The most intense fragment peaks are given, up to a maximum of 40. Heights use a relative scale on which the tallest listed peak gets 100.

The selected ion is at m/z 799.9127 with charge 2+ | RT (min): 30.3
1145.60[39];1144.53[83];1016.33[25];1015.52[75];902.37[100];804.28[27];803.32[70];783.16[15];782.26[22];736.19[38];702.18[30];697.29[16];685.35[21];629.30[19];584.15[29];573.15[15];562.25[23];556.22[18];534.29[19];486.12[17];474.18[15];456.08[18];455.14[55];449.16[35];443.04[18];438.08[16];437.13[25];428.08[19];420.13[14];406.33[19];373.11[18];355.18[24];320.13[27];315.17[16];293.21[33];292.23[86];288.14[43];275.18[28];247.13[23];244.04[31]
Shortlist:
* YKYEIVTNNGEIR, almost certain, 99%
Elemental formula: C71H111N19O23
Calculated monoisotopic mass: 1597.8100 Da
Precursor error: +0.5 ppm
Explained intensity: 66%
Cleavages seen: 8 of 12
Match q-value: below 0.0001
Measured neutral mass: 1597.811 Da
Order not fixed by the main ion series: Y1-K2, G10-E11, I12-R13
Labelled peaks:
275.18	b2-17
288.14	y2
292.23	b2
437.13	b3-18
449.16	b7(2+)
455.14	b3
456.08	b3+i
474.18	y4
556.22	a4
584.15	b4
685.35	y6-17
697.29	b5
702.18	y6
803.32	y7
804.28	y7+i
902.37	y8
1015.52	y9
1016.33	y9+i
1144.53	y10
1145.60	y10+i

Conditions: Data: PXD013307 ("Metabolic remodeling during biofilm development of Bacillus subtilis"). Derived from Bacillus subtilis subsp. subtilis NCIB 3610 = ATCC 6051 = DSM 10. Sample details: strain: NCIB 3610; material: pellicle biofilm cells; time: 28 h. Protein cleavage by trypsin. The spectra were recorded with HCD fragmentation. The fragment scans are low resolution (about ±0.5 m/z).